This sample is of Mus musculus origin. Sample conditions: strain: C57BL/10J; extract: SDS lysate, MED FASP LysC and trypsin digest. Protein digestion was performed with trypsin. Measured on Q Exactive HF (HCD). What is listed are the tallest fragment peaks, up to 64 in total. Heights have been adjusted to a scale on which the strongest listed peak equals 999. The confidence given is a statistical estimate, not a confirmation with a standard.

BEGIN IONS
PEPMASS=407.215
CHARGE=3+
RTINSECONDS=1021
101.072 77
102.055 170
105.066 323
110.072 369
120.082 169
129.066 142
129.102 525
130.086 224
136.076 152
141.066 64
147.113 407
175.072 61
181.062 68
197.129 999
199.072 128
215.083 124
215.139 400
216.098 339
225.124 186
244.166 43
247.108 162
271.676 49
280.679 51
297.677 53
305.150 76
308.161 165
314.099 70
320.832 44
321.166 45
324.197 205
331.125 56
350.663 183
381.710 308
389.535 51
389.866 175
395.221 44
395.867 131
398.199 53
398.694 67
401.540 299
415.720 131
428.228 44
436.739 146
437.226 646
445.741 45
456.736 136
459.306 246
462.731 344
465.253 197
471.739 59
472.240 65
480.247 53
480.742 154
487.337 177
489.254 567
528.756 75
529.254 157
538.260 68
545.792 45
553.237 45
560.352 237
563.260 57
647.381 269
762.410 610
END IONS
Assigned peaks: y1 +K at 147.113 | y4 +GRV at 459.306 | y5 +T at 560.352 | y5++ at 280.679 | y6 +S at 647.381 | y6++ at 324.197 | y7 +D at 762.410 | y7++ at 381.710 | y8++ +Q at 445.741 | y9++ +S at 489.254 | y10++ +L at 545.792 | y1-H2O at 129.102 | y1-NH3 at 130.086 | y5-H2O++ at 271.676 | y8-H2O++ at 436.739 | y8-NH3++ at 437.226 | y9-H2O++ at 480.247 | y9-NH3++ at 480.742 | b2-H2O at 225.124 | b10-NH3++ at 528.756 | a1 at 102.055 | a2 at 215.139 | prec-NH3+++ at 401.540 | internal SQ at 216.098 | internal SQD at 331.125 | Q immonium at 101.072
Peptide: ELSQDSTGRVK - 0.99
Molecular formula: C49H86N16O20 | Matched intensity: 54% | Protein's organism: Mus musculus